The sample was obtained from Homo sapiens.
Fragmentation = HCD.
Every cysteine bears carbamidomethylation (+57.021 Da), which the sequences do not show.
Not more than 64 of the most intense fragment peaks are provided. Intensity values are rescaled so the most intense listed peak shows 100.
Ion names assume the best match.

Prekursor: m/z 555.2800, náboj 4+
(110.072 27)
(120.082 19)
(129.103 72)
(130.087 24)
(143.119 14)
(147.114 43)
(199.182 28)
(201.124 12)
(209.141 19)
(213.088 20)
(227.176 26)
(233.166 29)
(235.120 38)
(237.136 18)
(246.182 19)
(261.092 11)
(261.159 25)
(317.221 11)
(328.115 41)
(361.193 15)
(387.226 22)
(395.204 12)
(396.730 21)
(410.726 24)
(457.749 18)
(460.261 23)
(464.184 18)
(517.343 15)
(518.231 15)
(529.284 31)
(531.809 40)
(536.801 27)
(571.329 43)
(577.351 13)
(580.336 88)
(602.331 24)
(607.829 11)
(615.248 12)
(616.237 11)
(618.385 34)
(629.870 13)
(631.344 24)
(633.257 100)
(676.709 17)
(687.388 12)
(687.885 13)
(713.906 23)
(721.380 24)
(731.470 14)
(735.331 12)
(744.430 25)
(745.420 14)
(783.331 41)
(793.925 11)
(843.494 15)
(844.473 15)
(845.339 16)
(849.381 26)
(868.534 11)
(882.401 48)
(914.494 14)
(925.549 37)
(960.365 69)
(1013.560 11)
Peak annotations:
ion	m/z
y1 +K	147.114
y2 +V	246.182
y3 +A	317.221
y5 +SL	517.343
y6 +T	618.385
y7 +I	731.470
y8 +H	868.534
y9 +G	925.549
y10++ +H	531.809
y11++ +P	580.336
y11+++	387.226
y12++ +V	629.870
y13++ +D	687.388
y15+++ +PD	529.284
b4	518.231
b5 +D	633.257
b7 +PD	845.339
b8 +D	960.365
y1-H2O	129.103
y1-NH3	130.087
y11-H2O++	571.329
b5-H2O	615.248
b5-NH3	616.237
a3	361.193
int. SL	201.124
int. DP	213.088
int. PH	235.120
int. ME	261.092
int. DPD	328.115
immonium H	110.072
y13++ iso1	687.885
Candidate: KMEEDPDDVPHGHITSLAVK
Estimated confidence: very high
Elemental formula: C95H152N26O33S; Theoretical neutral mass: 2217.0736 Da; Share of listed intensity explained: 57%; Cleavages seen: 14 of 19; Protein: N-alpha-acetyltransferase 10 (NAA10, P41227); Species: Homo sapiens; Neutral mass: 2217.091 Da